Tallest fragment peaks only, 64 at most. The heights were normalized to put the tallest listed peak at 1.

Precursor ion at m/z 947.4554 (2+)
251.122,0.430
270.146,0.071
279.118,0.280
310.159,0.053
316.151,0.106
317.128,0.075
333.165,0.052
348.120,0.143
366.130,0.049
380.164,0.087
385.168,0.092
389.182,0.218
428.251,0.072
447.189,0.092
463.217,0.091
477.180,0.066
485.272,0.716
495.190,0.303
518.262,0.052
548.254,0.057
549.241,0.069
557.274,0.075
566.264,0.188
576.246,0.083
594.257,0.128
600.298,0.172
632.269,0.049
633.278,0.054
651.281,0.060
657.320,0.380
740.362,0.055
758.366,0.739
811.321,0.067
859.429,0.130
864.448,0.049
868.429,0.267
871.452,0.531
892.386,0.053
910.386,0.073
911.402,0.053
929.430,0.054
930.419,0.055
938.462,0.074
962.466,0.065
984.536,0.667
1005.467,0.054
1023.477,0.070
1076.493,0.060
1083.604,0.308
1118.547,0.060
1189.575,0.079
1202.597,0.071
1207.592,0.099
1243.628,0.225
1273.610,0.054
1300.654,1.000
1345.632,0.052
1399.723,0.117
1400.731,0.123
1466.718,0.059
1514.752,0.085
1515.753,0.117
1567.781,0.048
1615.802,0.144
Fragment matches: 251.122 a2, 279.118 b2, 316.151 int(TDV), 317.128 int(VGC(cam)), 348.120 int(MTD), 380.164 b3, 428.251 y4, 447.189 int(MTDV), 477.180 b4-H2O, 485.272 y5, 495.190 b4, 566.264 a5, 576.246 b5-H2O, 594.257 b5, 600.298 y6, 651.281 b6, 657.320 y7, 740.362 y8-H2O, 758.366 y8, 871.452 y9, 910.386 b8, 984.536 y10, 1083.604 y11, 1118.547 b10-H2O, 1243.628 y12, 1300.654 y13, 1399.723 y14, 1400.731 y14 isotope, 1514.752 y15, 1515.753 y15 isotope, 1615.802 y16
ID: FMTDVGC(cam)VLITGN(deam)GPSPK (confident, 99%)
Molecular formula: C82H132N20O27S2
Monoisotopic mass: 1892.9012 Da
Error: -2.6 ppm
Matched intensity: 75%
From protein: 1,4-dihydroxy-2-naphthoyl-CoA synthase (menB, A0A4Y6B1Y3)
Neutral mass: 1892.896 Da

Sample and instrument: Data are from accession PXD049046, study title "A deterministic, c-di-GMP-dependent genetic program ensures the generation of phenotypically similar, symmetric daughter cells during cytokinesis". Material from Myxococcus xanthus was analysed. The sample: material: cells; treatment: biotin 100 µM and cephalexin 35 µg/ml; time: 4 h; medium: 1% CTT liquid medium; extract: streptavidin enrichment of biotinylated proteins, on-bead tryptic digest. Digestion enzyme: trypsin. Mass spectrometer Orbitrap Exploris 480, fragmentation HCD.